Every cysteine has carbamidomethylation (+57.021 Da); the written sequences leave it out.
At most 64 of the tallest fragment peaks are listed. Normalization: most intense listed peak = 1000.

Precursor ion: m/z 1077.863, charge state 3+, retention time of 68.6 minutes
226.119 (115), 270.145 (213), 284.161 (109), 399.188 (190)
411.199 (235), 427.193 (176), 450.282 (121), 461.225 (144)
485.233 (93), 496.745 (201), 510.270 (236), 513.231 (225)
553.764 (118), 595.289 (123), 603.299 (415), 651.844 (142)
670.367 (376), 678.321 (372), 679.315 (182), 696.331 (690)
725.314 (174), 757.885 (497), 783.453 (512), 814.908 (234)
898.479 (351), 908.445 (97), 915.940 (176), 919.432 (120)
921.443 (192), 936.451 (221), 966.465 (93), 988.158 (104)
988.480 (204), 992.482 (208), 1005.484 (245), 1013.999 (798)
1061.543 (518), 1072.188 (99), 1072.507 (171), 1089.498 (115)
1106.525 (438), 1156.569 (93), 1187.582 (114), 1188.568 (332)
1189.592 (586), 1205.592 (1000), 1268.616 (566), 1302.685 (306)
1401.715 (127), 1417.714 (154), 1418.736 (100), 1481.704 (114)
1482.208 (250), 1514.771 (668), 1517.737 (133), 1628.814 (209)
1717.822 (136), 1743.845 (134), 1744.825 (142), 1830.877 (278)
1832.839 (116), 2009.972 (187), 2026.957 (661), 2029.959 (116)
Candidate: PTAPNSQPQANVPVSDNPDLQYDIGYFKR
Certainty: 0.40
Next best: TPAPNSQPQANVPVSDNPDLQYDIGYFKR, 0.35
Fragment ions under the best match: 226.12 int QP; 270.15 b3; 284.16 int PVS; 399.19 int PVSD; 411.20 int PQAN; 427.19 int PNSQ; 450.28 y3; 510.27 int PQANV; 513.23 int PVSDN; 651.84 y10²⁺; 670.37 y5; 678.32 b7-H2O; 696.33 b7; 757.89 y12²⁺; 783.45 y6; 814.91 y13²⁺; 898.48 y7; 915.94 y15²⁺; 921.44 b9; 992.48 b10; 1005.48 y17-NH3²⁺; 1014.00 y17²⁺; 1061.54 y8; 1072.19 prec-NH3³⁺; 1089.50 b11-NH3; 1106.53 b11; 1187.58 b12-H2O; 1188.57 b12-NH3; 1189.59 y9; 1205.59 b12; 1268.62 y22²⁺; 1302.69 y10; 1401.72 b14; 1417.71 y11; 1514.77 y12; 1628.81 y13; 1717.82 b17; 1743.85 y14; 1830.88 y15; 2009.97 y17-NH3

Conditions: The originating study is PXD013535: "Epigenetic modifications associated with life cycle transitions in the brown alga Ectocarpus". Species sampled: Ectocarpus siliculosus. The digestion used trypsin. Tandem mass spectra were obtained on Q Exactive HF-X by means of HCD fragmentation.